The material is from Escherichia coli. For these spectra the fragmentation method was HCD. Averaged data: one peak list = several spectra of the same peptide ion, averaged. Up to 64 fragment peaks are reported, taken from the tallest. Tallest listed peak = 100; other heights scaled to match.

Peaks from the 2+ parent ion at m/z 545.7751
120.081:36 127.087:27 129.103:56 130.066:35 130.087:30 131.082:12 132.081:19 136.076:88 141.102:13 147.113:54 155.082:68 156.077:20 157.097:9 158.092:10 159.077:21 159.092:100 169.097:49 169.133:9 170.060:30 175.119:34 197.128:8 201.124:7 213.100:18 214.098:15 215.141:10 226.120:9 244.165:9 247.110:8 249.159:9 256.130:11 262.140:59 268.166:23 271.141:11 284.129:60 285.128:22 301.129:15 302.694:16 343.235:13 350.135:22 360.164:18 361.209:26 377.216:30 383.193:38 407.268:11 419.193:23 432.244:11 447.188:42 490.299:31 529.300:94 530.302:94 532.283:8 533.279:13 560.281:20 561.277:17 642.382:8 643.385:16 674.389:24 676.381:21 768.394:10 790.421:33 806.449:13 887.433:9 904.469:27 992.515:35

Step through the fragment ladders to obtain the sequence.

For the precursor at m/z 545.7751 in charge state 2+, the neutral mass is 1089.536 Da.

The y series is read from the C-terminus and starts from water plus a proton (19.018):
y1 175.119: +156.101 = R
y3 377.216: +202.097 = possibly A + M, or C + V, or T + T (order not shown)
y4 490.299: +113.083 = L/I
y5 676.381: +186.082 = W
y6 790.421: +114.040 = N
y7 904.469: +114.048 = N
Remainder from the last y ion to MH+: 186.07 = W

Together the steps give WNNWL<202.097>R, with each open stretch written as its mass. L is written for L/I.

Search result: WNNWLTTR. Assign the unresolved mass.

202.097 = TT (calculated 202.095)
The whole peptide comes to 1089.536 Da, against 1089.536 measured.

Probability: 99%
Identified fragments: 175.119: y1 | 377.216: y3 | 490.299: y4 | 676.381: y5 | 790.421: y6 | 904.469: y7 | 301.129: b2 | 158.092: y1-17 | 887.433: y7-17 | 159.092: imm(W)